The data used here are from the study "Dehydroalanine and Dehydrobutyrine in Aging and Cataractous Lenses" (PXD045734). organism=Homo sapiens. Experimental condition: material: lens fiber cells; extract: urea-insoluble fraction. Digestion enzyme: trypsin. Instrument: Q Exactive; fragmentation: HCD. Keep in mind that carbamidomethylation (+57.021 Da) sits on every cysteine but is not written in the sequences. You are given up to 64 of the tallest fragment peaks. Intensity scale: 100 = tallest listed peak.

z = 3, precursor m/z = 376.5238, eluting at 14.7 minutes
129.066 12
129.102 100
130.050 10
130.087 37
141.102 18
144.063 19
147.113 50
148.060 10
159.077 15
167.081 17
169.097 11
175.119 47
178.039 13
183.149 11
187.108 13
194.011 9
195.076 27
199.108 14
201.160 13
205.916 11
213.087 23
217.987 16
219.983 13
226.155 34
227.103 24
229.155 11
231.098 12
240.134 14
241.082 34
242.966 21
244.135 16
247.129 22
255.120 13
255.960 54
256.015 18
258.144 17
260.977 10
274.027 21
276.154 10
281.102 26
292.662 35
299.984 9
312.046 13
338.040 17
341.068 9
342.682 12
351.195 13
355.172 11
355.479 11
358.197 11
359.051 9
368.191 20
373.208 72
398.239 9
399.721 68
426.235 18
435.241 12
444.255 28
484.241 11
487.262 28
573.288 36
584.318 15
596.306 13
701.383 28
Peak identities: 147.113 [y1], 276.154 [y2], 373.208 [y3], 187.108 [y3^2], 573.288 [y5], 701.383 [y6], 351.195 [y6^2], 399.721 [y7^2], 435.241 [y8^2], 129.102 [y1-18], 130.087 [y1-17], 258.144 [y2-18], 484.241 [y4-18], 342.682 [y6-17^2], 426.235 [y8-18^2], 241.082 [b2-18], 231.098 [a2]
Best hit: EEAPKAEPEK (secure, 99%)
PTMs: none | Calculated monoisotopic mass: 1126.5506 Da | Precursor mass error: -0.9 ppm | Bonds covered: 7 of 9 | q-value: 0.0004 | From protein: Brain acid soluble protein 1 (BASP1, P80723) | Location: 80-89 | Species: Homo sapiens | Order not fixed by the main ion series: A6-E7